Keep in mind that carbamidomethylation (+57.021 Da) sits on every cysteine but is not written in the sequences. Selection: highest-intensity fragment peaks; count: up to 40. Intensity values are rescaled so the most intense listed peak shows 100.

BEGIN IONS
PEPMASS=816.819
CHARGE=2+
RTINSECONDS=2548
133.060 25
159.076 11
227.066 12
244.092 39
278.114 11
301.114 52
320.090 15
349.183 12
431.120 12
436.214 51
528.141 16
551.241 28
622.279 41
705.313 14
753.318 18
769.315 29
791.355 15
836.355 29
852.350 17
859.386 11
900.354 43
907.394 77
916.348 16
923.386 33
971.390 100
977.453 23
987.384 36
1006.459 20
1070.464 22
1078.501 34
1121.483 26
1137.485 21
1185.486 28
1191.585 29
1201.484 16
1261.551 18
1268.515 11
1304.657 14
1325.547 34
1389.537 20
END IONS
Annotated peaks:
349.18  y3
436.21  y4
551.24  y5
622.28  y6
753.32  y7
900.35  y8
971.39  y9
1070.46  y10
1185.49  y11
1389.54  y13
244.09  b2
301.11  b3
836.36  y8-CH4SO
907.39  y9-CH4SO
1006.46  y10-CH4SO
1121.48  y11-CH4SO
1268.52  y12-CH4SO
1325.55  y13-CH4SO
227.07  b2-NH3
431.12  b4-NH3
320.09  int(GM[Oxidation]D)
Peptide matches:
#1 DQGM[Oxidation]DVAM[Oxidation]MADSSSR | about even
#2 DQGM[Oxidation]DVAMM[Oxidation]ADSSSR | about even
Too few site-determining ions to place the modification firmly.
Taxon: Sordaria macrospora
Measured neutral mass: 1631.623 Da

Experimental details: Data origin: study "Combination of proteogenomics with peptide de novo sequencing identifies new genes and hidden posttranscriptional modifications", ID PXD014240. The sample derives from Sordaria macrospora. Recorded for this sample: strain: R19027 (wild type); genotype: wild type; genome: PRJNA391581; material: mycelium; time: 7 days; medium: BMM liquid medium; method: trypsin digestion, pH 8. The digestion used trypsin.